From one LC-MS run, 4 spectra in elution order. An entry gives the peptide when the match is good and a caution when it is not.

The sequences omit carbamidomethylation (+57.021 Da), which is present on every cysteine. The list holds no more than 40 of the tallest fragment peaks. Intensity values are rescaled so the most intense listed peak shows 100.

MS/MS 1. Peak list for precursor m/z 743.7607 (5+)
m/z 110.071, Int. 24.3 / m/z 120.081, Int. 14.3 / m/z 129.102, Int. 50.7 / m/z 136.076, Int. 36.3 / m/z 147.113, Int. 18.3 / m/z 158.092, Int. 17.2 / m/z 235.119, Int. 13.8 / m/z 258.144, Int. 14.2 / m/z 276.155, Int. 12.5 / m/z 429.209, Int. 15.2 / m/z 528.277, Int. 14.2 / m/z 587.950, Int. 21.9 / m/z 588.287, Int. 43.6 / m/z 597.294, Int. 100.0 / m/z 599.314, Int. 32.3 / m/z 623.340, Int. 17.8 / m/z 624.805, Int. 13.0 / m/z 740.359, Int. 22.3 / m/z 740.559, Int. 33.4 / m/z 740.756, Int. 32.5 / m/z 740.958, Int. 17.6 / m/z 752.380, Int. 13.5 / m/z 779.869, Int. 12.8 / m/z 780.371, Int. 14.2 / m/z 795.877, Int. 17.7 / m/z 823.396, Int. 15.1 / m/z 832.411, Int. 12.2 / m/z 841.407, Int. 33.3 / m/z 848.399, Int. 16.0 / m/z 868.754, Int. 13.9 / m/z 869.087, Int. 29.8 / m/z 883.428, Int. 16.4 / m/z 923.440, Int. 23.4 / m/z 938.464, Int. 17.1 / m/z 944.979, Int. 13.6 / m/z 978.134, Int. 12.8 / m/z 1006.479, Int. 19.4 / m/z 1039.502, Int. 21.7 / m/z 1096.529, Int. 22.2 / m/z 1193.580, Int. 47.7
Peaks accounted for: 147.113 -> y1; 276.155 -> y2; 623.340 -> y5; 752.380 -> y6; 938.464 -> y7; 1039.502 -> y8; 1096.529 -> y9; 1193.580 -> y10; 597.294 -> y10++; 795.877 -> y13++; 944.979 -> y16++; 868.754 -> y21+++; 1006.479 -> y24+++; 429.209 -> b4; 528.277 -> b5; 599.314 -> b6; 624.805 -> b11++; 779.869 -> b13++; 848.399 -> b14++; 841.407 -> b21+++; 129.102 -> y1-H2O; 258.144 -> y2-H2O; 588.287 -> y10-H2O++; 158.092 -> a2; 740.359 -> precursor-NH3^5; 235.119 -> internal-PH; 110.071 -> imm H; 120.081 -> imm F; 136.076 -> imm Y; 740.559 -> precursor-NH3^5 isotope; 740.756 -> precursor-NH3^5 2nd isotope; 740.958 -> precursor-NH3^5 3rd isotope; 780.371 -> b13++ isotope; 869.087 -> y21+++ isotope
Top candidate: NAKDVAVSYYHFYHMAKVYPHPGTWESFLEK
Conf.: firm, 99%
PTMs: none; Backbone bonds with an ion: 18 of 30; Order taken from the database: N1-D4, S8-Y10, F12-Y13, A16-V18, Y19-H21, S27-L29

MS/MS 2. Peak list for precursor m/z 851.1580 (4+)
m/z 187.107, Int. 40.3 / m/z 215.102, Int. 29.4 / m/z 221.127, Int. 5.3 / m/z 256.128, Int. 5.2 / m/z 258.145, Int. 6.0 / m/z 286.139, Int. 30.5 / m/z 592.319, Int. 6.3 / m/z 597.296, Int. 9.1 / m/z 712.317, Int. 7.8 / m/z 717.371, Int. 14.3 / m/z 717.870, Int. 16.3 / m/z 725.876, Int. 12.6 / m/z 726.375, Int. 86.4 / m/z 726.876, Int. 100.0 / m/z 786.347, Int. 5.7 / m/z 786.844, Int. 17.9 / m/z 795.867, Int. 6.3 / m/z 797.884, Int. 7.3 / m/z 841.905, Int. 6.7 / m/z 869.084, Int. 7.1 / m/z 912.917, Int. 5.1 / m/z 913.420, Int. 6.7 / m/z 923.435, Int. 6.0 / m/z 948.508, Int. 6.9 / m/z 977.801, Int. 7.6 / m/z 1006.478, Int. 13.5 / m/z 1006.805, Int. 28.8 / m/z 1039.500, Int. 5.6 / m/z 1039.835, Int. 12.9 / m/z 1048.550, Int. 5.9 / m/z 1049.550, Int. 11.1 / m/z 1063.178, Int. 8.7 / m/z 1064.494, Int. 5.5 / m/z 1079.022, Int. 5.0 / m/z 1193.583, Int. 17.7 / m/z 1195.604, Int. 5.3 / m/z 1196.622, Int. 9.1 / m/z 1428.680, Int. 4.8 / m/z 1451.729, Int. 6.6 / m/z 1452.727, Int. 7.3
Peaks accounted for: 1039.500 -> y8; 1193.583 -> y10; 597.296 -> y10++; 795.867 -> y13++; 1079.022 -> y18++; 1006.478 -> y24+++; 1063.178 -> y26+++; 215.102 -> b2; 286.139 -> b3; 1064.494 -> b9-H2O; 187.107 -> a2; 258.145 -> a3; 256.128 -> internal-PGT; 1006.805 -> y24+++ isotope
Top candidate: DVAVSYYHFYHMAKVYPHPGTWESFLEK
Conf.: good, 90%
PTMs: none; Backbone bonds with an ion: 7 of 27; Order taken from the database: D1-V2, S5-Y10, H11-V15, Y16-H18, P19-G20, T21-K28

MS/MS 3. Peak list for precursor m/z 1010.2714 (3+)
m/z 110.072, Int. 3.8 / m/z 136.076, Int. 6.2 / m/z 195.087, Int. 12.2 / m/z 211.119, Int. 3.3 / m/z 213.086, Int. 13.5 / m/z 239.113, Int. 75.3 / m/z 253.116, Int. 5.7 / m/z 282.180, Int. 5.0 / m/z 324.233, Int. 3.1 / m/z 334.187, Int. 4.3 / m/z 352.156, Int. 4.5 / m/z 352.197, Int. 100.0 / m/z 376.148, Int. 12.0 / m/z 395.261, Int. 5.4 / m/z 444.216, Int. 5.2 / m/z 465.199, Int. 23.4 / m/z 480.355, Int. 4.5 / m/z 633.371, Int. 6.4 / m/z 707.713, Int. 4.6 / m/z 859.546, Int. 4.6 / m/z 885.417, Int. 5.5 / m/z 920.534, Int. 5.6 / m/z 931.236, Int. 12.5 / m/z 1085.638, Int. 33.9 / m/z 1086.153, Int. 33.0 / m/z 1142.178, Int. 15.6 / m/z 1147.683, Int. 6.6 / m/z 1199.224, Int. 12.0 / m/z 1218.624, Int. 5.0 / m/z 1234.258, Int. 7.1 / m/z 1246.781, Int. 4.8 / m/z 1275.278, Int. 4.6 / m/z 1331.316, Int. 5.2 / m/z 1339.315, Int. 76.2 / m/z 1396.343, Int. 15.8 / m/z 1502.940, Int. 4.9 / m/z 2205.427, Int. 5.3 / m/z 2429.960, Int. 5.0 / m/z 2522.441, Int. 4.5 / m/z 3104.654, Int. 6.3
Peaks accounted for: 920.534 -> y8; 1147.683 -> y10; 1246.781 -> y11; 1502.940 -> y13; 1085.638 -> y19++; 1142.178 -> y20++; 1234.258 -> y22++; 1339.315 -> y24++; 239.113 -> b2; 352.197 -> b3; 633.371 -> b6; 859.546 -> b8; 334.187 -> b3-H2O; 211.119 -> a2; 282.180 -> internal-PLA; 110.072 -> imm H; 136.076 -> imm Y
Top candidate: THLPLALLPQTLLDQKVKVVYVARNAK
Conf.: good, 90%
PTMs: none; Backbone bonds with an ion: 10 of 26; Order taken from the database: T1-H2, P4-L5, P9-D14, Q15-K16, K18-V19, V20-K27

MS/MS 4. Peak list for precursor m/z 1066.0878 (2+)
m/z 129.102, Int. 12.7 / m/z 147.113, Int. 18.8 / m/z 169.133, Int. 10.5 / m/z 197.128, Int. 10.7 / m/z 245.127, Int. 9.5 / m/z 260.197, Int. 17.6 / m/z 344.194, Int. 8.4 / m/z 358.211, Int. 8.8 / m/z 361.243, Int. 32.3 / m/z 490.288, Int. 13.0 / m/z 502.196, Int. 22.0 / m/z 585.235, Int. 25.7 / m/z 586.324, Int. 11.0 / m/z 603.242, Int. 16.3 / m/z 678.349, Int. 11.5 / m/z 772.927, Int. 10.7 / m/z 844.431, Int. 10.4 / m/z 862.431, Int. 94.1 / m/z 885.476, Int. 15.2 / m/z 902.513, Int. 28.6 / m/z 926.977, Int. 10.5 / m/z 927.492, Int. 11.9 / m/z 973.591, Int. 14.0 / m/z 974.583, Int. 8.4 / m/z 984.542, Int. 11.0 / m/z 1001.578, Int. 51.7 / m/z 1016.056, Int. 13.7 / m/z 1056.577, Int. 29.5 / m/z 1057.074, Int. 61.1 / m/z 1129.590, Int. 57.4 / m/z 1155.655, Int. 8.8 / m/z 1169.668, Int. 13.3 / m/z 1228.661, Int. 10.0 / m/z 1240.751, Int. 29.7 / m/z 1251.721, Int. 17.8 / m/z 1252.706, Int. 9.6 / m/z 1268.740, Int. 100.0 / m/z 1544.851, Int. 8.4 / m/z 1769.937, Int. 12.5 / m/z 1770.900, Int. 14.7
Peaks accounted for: 147.113 -> y1; 260.197 -> y2; 361.243 -> y3; 490.288 -> y4; 678.349 -> y6; 862.431 -> y8; 1129.590 -> y11; 1228.661 -> y12; 197.128 -> b2; 344.194 -> b3; 586.324 -> b5; 1770.900 -> b16; 129.102 -> y1-H2O; 844.431 -> y8-H2O; 1769.937 -> y16-H2O; 885.476 -> b7-H2O; 1251.721 -> b11-H2O; 1252.706 -> b11-NH3; 169.133 -> a2; 1057.074 -> precursor-H2O++; 245.127 -> internal-PF; 358.211 -> internal-PFL; 502.196 -> internal-PSGME; 603.242 -> internal-PSGMET
Top candidate: VPFLEFK[+42.0106]VPGIPSGMETLK
Conf.: fair, 80%
Alternatives: [+42.0106]-VPFLEFKVPGIPSGMETLK [speculative, 10%]
Localization is not certain.

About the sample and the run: Species of origin: Homo sapiens. Proteins were proteolysed with trypsin. Method used for fragmentation: HCD.